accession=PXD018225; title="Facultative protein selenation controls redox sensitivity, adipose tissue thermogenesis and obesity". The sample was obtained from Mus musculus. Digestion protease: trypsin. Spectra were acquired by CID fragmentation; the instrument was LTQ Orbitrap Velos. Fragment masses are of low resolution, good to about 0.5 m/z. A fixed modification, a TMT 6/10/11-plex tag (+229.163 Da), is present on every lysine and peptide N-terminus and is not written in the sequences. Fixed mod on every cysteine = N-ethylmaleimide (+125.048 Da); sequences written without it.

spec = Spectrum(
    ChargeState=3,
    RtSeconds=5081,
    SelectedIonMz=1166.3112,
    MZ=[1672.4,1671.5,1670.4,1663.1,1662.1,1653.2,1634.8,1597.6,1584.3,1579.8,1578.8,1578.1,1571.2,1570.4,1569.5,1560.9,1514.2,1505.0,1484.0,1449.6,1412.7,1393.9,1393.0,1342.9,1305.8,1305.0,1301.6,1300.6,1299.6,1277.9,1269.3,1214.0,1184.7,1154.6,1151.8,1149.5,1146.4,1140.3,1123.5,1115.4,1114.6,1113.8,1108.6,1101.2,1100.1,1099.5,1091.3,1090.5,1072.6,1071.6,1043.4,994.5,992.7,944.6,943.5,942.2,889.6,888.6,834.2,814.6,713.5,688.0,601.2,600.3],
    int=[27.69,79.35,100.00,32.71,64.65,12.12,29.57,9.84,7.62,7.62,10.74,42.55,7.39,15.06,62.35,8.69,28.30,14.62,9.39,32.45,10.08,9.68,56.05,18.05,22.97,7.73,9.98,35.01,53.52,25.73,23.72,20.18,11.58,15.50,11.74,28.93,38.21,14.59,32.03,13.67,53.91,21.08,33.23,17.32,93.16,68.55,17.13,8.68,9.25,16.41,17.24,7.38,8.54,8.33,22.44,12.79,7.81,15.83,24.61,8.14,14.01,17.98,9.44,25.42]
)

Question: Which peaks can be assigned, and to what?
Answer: y5 = 888.6, y7^2+ = 688.0, y9^2+ = 834.2, y11^2+ = 942.2, y12^2+ = 992.7, y13^2+ = 1043.4, y14^2+ = 1099.5, y16^2+ = 1214.0, y17^2+ = 1277.9, y19^2+ = 1393.0, y20^2+ = 1449.6, y21^2+ = 1514.2, y22^2+ = 1578.1, b3 = 600.3, b4 = 713.5, b5 = 814.6, b6 = 943.5, b7 = 1071.6, b8 = 1184.7, b9 = 1299.6, b10 = 1412.7, b18^2+ = 1305.0, b19^2+ = 1484.0, b21^2+ = 1597.6, b22^2+ = 1662.1, b22^3+ = 1108.6, b3 iso1 = 601.2, y5 iso1 = 889.6, b6 iso1 = 944.6, b7 iso1 = 1072.6, b9 iso1 = 1300.6

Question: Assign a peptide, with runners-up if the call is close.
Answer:
1. IQEITEQLDITTSEYEKEKLNER: 99%

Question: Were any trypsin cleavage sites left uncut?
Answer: 2 altogether: after K17 and K19.